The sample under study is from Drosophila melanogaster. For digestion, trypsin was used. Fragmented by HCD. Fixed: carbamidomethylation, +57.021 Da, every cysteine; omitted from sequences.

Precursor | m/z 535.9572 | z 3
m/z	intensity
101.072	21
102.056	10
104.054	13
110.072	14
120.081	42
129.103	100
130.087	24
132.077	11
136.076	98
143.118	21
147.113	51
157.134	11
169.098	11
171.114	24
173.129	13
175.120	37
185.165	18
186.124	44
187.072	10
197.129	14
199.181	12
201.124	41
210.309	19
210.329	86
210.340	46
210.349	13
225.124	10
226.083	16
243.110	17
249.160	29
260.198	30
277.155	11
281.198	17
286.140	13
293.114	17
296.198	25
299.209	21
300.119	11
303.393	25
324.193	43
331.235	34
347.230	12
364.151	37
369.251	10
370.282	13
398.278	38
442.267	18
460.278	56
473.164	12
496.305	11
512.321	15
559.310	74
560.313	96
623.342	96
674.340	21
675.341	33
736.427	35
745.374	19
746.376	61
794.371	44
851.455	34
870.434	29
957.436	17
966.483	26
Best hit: GKIVNQDDLYEALK
Confidence: confident
Modifications: none | Chemical formula: C71H116N18O24 | Error: +5.5 ppm | Matched intensity: 45% | Bonds covered: 12 of 13 | Stretches of unproven order: G1-K2
Fragment annotation:
129.103: y(1)-H2O
136.076: Y immonium
623.342: y(5)
460.278: y(4)
147.113: y(1)
186.124: b(2)
398.278: b(4)
364.151: int YEA
736.427: y(6)
331.235: y(3)
851.455: y(7)
260.198: y(2)
870.434: b(8)
966.483: y(8)
130.087: y(1)-NH3
101.072: Q immonium
299.209: b(3)
442.267: y(4)-H2O
281.198: b(3)-H2O
512.321: b(5)
370.282: a(4)
473.164: int NQDD
169.098: b(2)-NH3
102.056: E immonium